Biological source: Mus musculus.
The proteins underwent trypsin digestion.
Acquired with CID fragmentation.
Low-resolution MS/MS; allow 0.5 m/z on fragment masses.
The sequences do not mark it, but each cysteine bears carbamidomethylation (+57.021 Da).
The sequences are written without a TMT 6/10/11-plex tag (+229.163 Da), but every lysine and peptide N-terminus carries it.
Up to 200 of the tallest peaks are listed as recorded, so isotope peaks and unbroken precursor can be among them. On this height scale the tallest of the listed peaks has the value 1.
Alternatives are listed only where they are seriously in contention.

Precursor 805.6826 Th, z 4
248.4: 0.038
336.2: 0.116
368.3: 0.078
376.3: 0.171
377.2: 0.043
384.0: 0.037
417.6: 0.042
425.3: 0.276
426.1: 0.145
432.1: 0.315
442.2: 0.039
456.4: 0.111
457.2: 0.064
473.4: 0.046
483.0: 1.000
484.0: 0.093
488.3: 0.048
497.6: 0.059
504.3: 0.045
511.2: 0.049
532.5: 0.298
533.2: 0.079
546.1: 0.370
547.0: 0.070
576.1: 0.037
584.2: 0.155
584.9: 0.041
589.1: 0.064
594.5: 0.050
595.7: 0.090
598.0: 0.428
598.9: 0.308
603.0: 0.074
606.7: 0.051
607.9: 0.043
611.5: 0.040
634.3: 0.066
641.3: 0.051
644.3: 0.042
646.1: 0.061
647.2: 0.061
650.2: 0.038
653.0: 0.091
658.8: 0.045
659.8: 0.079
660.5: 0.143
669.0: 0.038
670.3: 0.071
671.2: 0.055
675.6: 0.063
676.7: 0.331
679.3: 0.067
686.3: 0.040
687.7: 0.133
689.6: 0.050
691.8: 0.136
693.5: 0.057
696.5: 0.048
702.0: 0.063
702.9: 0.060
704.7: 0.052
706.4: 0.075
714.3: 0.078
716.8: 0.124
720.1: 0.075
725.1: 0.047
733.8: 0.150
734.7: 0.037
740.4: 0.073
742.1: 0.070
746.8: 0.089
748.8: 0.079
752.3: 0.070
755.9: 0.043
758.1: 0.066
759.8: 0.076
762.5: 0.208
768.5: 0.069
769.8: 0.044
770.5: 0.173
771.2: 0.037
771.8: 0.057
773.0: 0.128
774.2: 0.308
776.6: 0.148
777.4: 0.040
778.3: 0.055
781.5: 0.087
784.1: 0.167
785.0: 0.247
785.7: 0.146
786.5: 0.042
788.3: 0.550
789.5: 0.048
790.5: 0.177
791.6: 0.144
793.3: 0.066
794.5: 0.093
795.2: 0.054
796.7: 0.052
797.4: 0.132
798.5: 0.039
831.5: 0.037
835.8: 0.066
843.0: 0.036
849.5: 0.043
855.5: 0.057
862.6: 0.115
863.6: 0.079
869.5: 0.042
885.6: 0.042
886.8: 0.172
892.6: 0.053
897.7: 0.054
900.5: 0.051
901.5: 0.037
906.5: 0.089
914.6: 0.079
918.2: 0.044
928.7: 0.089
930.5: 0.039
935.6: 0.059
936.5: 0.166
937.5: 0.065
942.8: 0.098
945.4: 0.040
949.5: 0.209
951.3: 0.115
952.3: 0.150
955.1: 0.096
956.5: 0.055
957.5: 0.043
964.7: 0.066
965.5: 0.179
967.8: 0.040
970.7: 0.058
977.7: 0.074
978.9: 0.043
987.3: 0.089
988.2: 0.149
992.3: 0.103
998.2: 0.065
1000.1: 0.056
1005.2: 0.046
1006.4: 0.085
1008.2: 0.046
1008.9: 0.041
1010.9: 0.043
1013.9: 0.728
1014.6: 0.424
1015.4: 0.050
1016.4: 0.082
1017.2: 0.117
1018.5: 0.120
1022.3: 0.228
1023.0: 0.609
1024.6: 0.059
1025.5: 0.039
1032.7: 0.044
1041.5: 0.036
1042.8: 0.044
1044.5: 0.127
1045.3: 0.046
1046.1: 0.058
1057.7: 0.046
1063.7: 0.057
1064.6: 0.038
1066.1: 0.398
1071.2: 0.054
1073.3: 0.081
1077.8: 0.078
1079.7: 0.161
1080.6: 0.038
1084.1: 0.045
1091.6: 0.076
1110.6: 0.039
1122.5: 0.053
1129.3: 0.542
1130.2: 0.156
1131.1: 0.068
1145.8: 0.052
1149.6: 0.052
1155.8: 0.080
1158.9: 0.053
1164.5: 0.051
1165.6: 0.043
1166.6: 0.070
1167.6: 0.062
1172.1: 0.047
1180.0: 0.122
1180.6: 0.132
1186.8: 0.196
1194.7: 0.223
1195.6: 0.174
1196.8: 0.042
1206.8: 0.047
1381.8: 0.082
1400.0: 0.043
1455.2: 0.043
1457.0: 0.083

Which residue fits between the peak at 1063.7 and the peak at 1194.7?
Gap: 131.0 | Match: methionine (M) | Residue mass: 131.0

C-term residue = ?
K = lysine.

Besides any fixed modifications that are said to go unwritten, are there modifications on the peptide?
No, none.

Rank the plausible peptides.
FKDDVMPGTYCEIDLDKEK - firm

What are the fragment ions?
376.3 y1, 862.6 y3, 432.1 y3 2+, 546.1 y5 2+, 965.5 y12 2+, 1013.9 y13 2+, 849.5 b3, 425.3 b3 2+, 483.0 b4 2+, 1063.7 b5, 532.5 b5 2+, 1194.7 b6, 598.0 b6 2+, 886.8 b11 2+, 1180.0 b16 2+, 936.5 y11 2+ or a4, 863.6 y3 13C, 1064.6 b5 13C, 1195.6 b6 13C